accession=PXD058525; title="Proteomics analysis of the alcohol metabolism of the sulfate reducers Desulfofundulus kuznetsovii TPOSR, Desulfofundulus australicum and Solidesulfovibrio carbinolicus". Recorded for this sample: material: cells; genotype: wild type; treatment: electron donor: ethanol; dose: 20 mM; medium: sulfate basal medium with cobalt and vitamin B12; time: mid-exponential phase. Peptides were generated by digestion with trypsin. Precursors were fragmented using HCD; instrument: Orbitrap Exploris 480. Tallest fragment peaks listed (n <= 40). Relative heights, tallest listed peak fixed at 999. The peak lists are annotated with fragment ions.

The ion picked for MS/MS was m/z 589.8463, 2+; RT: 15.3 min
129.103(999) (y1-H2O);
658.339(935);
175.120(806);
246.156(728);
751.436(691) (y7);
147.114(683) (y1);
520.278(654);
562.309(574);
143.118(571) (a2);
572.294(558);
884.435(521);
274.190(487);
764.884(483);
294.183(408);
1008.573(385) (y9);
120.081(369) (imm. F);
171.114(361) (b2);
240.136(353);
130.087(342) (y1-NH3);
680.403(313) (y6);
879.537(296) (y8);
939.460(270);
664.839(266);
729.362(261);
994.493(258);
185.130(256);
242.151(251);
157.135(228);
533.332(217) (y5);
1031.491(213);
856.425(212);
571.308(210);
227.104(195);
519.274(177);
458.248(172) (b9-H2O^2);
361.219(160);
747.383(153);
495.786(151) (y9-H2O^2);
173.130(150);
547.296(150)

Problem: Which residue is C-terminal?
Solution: Lysine, symbol K.

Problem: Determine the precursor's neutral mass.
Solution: 1177.678 Da, obtained as 2 × (m/z − 1.00728).

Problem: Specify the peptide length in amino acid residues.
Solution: Residue count: 11.

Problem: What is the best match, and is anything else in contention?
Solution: AVEKAFSVTVK, secure

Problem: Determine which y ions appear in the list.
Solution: y1, y5, y6, y7, y8 and y9.